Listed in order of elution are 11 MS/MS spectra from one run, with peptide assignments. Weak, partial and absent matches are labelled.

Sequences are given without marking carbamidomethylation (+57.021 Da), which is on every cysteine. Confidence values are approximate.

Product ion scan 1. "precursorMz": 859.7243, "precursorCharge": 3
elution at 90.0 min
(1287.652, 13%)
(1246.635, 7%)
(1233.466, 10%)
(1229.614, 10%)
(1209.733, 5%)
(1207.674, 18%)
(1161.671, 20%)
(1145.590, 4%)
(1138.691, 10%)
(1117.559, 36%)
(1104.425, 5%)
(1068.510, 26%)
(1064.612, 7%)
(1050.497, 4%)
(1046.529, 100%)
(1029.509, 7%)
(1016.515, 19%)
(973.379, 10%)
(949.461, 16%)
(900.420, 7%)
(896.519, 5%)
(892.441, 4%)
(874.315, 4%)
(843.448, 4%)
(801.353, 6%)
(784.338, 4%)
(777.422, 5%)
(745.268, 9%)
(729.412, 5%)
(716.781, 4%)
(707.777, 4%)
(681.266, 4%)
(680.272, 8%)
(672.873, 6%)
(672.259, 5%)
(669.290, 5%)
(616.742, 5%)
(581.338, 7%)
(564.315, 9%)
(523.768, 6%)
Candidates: {"SVEMHHEVMEQAVPGDNVGFNVK and an aluminium ion in place of three protons (+23.958 Da), position not fixed by the fragments": "90%"}
Ions assigned:
m/z 564.315: y5+
m/z 777.422: y7+
m/z 892.441: y8+
m/z 949.461: y9+
m/z 1046.529: y10+
m/z 523.768: y10++
m/z 1145.590: y11+
m/z 874.315: b7+
m/z 973.379: b8+
m/z 1104.425: b9+
m/z 1233.466: b10+
m/z 681.266: b11++
m/z 716.781: b12++
m/z 1029.509: y10-NH3+
m/z 672.259: b11-H2O++
m/z 707.777: b12-H2O++

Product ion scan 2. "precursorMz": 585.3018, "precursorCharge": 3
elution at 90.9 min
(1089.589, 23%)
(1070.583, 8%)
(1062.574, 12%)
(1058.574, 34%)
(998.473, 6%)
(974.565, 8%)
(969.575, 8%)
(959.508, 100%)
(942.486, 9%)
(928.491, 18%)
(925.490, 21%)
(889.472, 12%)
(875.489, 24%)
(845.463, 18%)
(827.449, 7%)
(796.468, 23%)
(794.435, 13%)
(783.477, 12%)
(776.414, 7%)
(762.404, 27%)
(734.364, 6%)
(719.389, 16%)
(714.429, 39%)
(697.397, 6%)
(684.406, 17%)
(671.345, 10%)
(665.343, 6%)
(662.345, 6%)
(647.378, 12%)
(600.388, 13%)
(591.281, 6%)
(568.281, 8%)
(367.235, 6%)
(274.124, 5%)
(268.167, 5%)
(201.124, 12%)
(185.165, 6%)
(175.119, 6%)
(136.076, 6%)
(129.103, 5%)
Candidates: {"DIAEAYDVLSDKEKR selected as M+2": "90%"}
Ions assigned:
m/z 175.119: y1+
m/z 762.404: y6+
m/z 875.489: y7+
m/z 974.565: y8+
m/z 1089.589: y9+
m/z 662.345: y11++
m/z 201.124: a2+
m/z 136.076: imm. Y

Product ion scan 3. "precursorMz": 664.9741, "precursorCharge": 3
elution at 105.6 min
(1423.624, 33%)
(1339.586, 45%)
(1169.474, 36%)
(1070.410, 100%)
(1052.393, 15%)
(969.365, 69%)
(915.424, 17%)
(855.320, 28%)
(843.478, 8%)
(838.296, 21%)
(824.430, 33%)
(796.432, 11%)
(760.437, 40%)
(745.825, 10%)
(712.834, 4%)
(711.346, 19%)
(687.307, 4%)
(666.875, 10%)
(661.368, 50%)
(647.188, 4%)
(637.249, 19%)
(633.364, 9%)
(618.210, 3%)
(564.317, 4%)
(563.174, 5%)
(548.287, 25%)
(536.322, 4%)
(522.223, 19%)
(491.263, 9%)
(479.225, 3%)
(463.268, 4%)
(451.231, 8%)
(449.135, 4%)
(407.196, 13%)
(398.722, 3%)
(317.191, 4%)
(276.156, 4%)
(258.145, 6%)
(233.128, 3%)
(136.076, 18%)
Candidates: {"YPIEHGIITNW[Dioxidation]DDMEK": "90%"}
Ions assigned:
m/z 276.156: y2+
m/z 407.196: y3+
m/z 522.223: y4+
m/z 637.249: y5+
m/z 855.320: y6+
m/z 969.365: y7+
m/z 1070.410: y8+
m/z 915.424: y15++
m/z 258.145: y2-H2O+
m/z 838.296: y6-NH3+
m/z 1052.393: y8-H2O+
m/z 233.128: a2+
m/z 563.174: NW[Dioxidation]DD internal
m/z 136.076: imm. Y

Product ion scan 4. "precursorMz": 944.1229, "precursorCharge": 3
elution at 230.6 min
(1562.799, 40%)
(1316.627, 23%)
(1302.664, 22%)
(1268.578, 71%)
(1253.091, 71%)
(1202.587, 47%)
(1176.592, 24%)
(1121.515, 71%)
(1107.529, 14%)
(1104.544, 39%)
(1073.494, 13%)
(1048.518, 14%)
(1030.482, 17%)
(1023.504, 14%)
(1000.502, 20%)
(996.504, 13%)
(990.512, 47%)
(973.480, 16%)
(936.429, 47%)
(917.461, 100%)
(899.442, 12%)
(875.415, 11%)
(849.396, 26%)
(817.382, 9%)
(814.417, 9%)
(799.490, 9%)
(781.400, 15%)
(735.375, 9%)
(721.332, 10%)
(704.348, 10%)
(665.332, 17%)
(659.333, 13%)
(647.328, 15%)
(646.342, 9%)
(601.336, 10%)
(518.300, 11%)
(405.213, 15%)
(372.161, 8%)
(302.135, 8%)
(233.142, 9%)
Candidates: {"SGPFGQIFRPDNFVFGQSGAGNNW[Dioxidation]AK": "35%"}
Ions assigned:
m/z 721.332: y6+
m/z 849.396: y8+
m/z 936.429: y9+
m/z 1121.515: y11+
m/z 1268.578: y12+
m/z 990.512: b9+
m/z 1202.587: b11+
m/z 1316.627: b12+
m/z 1562.799: b14+
m/z 817.382: b8-NH3+
m/z 973.480: b9-NH3+
m/z 875.415: b16-NH3++

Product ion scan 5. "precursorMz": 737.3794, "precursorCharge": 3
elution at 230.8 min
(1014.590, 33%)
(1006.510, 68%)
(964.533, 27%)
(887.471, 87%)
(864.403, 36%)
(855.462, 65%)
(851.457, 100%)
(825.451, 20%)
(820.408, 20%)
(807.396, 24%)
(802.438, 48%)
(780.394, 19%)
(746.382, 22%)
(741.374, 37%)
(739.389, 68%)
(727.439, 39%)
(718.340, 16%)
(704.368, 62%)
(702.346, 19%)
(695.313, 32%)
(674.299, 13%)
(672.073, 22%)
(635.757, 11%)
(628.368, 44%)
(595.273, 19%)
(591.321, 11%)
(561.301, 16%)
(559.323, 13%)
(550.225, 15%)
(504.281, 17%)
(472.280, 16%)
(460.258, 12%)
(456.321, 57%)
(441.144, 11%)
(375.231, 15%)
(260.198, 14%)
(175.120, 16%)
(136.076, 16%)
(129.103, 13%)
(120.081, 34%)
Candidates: {"AFIQVYEETAGLCVGDPVLK selected as M+1": "90%"}
Ions assigned:
m/z 260.198: y2+
m/z 456.321: y4+
m/z 628.368: y6+
m/z 727.439: y7+
m/z 887.471: y8+
m/z 460.258: b4+
m/z 559.323: b5+
m/z 129.103: y1-H2O+
m/z 504.281: IQVY internal
m/z 120.081: imm. F
m/z 136.076: imm. Y

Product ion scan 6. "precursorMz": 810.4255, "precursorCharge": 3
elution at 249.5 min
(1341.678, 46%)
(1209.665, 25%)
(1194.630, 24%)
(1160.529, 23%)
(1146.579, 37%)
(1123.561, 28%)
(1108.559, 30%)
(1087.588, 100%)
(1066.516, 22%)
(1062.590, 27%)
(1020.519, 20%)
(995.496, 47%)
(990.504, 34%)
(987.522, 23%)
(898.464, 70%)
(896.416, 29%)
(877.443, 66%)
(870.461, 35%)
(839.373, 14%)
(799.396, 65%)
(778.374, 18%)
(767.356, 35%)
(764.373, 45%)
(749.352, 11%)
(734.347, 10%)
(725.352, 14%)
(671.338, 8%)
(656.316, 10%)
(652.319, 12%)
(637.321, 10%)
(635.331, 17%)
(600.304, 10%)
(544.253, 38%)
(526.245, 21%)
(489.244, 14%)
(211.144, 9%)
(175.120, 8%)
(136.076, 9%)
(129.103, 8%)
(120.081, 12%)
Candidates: {"RSQVEAQVLESNPLLEAFGNAR selected as M+1": "90%"}
Ions assigned:
m/z 175.120: y1+
m/z 635.331: y6+
m/z 764.373: y7+
m/z 877.443: y8+
m/z 1087.588: y10+
m/z 600.304: b5+
m/z 671.338: b6+
m/z 799.396: b7+
m/z 898.464: b8+
m/z 1341.678: b12+
m/z 870.461: y16-H2O++
m/z 1020.519: y19-NH3++
m/z 1123.561: b10-NH3+
m/z 211.144: PL internal
m/z 120.081: imm. F

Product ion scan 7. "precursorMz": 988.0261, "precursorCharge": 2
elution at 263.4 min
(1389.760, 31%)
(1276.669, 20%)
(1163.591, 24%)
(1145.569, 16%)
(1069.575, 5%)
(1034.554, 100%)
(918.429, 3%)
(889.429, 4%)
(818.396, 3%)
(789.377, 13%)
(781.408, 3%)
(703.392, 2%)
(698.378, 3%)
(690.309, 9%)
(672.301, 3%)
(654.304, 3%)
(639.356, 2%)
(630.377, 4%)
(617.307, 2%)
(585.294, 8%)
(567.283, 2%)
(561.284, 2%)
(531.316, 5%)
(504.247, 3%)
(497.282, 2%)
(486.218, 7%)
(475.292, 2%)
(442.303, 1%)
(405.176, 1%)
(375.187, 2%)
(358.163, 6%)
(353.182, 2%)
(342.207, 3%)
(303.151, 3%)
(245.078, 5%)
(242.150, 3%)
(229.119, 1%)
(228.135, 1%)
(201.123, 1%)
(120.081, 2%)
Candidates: {"DELQVLLEPGSYVGEVVK selected as M+1": "99%"}
Ions assigned:
m/z 531.316: y5+
m/z 630.377: y6+
m/z 1034.554: y10+
m/z 1163.591: y11+
m/z 1276.669: y12+
m/z 1389.760: y13+
m/z 245.078: b2+
m/z 358.163: b3+
m/z 486.218: b4+
m/z 585.294: b5+
m/z 698.378: b6+
m/z 1145.569: y11-H2O+
m/z 567.283: b5-H2O+
m/z 201.123: EV-CO internal
m/z 228.135: QV internal
m/z 229.119: EV internal
m/z 242.150: LQ internal
m/z 405.176: PGSY internal
m/z 504.247: PGSYV internal

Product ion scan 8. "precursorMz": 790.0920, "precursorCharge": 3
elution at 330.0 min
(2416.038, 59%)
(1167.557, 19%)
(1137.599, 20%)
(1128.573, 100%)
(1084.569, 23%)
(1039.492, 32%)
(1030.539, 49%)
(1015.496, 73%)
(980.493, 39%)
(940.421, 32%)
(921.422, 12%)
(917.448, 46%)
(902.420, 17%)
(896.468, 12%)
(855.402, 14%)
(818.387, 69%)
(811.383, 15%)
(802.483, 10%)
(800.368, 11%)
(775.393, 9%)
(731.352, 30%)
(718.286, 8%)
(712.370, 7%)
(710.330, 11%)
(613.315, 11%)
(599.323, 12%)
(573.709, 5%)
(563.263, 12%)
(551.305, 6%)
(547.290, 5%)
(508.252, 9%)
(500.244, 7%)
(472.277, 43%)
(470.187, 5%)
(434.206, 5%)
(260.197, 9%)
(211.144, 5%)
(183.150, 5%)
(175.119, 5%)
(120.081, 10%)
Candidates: {"FQW[Dioxidation]LASHLLPLLVSGSDPDLK": "75%"}
Ions assigned:
m/z 260.197: y2+
m/z 472.277: y4+
m/z 731.352: y7+
m/z 818.387: y8+
m/z 917.448: y9+
m/z 1030.539: y10+
m/z 902.420: b7+
m/z 1015.496: b8+
m/z 508.252: b8++
m/z 1128.573: b9+
m/z 613.315: b10++
m/z 800.368: y8-H2O+
m/z 183.150: LP-CO internal
m/z 211.144: LP internal
m/z 120.081: imm. F

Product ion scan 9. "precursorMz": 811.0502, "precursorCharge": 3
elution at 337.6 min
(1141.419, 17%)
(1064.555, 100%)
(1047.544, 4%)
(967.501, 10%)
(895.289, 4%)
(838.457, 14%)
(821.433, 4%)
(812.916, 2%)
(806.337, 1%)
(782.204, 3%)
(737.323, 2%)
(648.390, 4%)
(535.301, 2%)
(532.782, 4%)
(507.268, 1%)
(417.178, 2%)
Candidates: {"VFIM[Oxidation]DDCEDLIPEW[Trp->Kynurenin]LNFVR": "40%"}
Ions assigned:
m/z 535.301: y4+
m/z 648.390: y5+
m/z 838.457: y6+
m/z 967.501: y7+
m/z 1064.555: y8+
m/z 532.782: y8++
m/z 507.268: b4+
m/z 737.323: b6+
m/z 1141.419: b9+
m/z 821.433: y6-NH3+
m/z 1047.544: y8-NH3+
m/z 417.178: PEW[Trp->Kynurenin] internal

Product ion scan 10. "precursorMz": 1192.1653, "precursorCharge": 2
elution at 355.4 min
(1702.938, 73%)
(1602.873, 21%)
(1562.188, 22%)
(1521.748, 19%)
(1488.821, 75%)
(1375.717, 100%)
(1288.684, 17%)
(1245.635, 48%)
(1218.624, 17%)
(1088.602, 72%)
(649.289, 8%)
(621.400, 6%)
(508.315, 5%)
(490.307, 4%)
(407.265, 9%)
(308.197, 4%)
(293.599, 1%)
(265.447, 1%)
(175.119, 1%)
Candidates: {"LCPPLVTLLSAEPEIQYVALR selected as M+1": "90%"}
Ions assigned:
m/z 175.119: y1+
m/z 1088.602: y9+
m/z 1288.684: y11+
m/z 1375.717: y12+
m/z 1488.821: y13+
m/z 1702.938: y15+
m/z 308.197: PPL internal
m/z 407.265: PPLV internal
m/z 508.315: PPLVT internal

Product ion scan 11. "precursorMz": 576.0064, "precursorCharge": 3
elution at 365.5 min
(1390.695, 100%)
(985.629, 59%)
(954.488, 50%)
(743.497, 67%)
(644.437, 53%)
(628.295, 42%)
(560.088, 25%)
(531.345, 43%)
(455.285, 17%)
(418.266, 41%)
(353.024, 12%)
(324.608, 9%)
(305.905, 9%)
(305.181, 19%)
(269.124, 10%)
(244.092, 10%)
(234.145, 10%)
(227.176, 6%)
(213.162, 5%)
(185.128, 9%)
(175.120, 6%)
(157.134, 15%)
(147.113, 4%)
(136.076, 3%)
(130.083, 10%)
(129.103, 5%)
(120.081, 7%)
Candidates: {"AIAN[Deamidated]GAELLEVLLLASK": "90%"}
Ions assigned:
m/z 147.113: y1+
m/z 234.145: y2+
m/z 305.181: y3+
m/z 418.266: y4+
m/z 531.345: y5+
m/z 644.437: y6+
m/z 743.497: y7+
m/z 985.629: y9+
m/z 185.128: b2+
m/z 628.295: b7+
m/z 129.103: y1-H2O+
m/z 157.134: a2+
m/z 213.162: VL internal
m/z 227.176: LL internal
m/z 244.092: AN[Deamidated]G internal
m/z 455.285: LLEV internal

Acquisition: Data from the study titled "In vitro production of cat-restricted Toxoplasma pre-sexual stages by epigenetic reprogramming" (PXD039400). Species listed for the study: Homo sapiens and Toxoplasma gondii RH. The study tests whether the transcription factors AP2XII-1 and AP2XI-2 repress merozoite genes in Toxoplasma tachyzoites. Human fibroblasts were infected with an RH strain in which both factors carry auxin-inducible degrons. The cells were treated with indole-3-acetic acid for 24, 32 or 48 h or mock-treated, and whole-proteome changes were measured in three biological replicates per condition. Experimental condition: strain: RH AP2XII-1 mAID / AP2XI-2 mAID; material: infected human foreskin fibroblast cells; genotype: AP2XII-1 and AP2XI-2 conditional double knockdown (auxin-inducible degron); treatment: indole-3-acetic acid (AP2 depletion); time: 48 h; medium: DMEM with 10% fetal bovine serum. The proteins had been digested by trypsin. The instrument in this experiment was Q Exactive HF.